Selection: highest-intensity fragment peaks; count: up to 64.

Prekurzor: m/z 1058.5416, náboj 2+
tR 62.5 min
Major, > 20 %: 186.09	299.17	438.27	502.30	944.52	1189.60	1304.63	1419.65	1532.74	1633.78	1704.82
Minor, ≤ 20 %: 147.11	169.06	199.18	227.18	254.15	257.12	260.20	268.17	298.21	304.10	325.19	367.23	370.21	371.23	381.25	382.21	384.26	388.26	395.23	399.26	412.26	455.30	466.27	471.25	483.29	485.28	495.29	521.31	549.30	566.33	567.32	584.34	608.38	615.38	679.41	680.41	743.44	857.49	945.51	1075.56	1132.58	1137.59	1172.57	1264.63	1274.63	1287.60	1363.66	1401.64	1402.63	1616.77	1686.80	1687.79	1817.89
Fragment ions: y1 147.11; y2 260.20; y3 388.26; y4 502.30; y5 615.38; y6 743.44; y7 857.49; y8 944.52; y9 1075.56; y10 1132.58; y11 1189.60; y12 1304.63; y13 1419.65; y14 1532.74; y15 1633.78; y16 1704.82; b2 186.09; b3 299.17; b4 412.26; b5 483.29; b6 584.34; b12 1172.57; y3-NH3 371.23; y4-NH3 485.28; y12-NH3 1287.60; y13-H2O 1401.64; y13-NH3 1402.63; y15-NH3 1616.77; y16-H2O 1686.80; y16-NH3 1687.79; b2-NH3 169.06; b4-NH3 395.23; b5-NH3 466.27; b6-H2O 566.33; b6-NH3 567.32; b7-H2O 679.41; b7-NH3 680.41; a4 384.26; a5 455.30; LL-CO internal 199.18; LL internal 227.18; LLA internal 298.21; LLAT internal 399.26
Top candidate: GQLLATIDDGGMSNQLNQLK, 99%
Modifications: none; Bond coverage: 18 of 19; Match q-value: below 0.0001; Neutral mass: 2115.069 Da

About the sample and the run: Origin (species): Maribacter sp. MAR_2009_72. Proteins were digested with trypsin. Instrument: Q Exactive HF, HCD.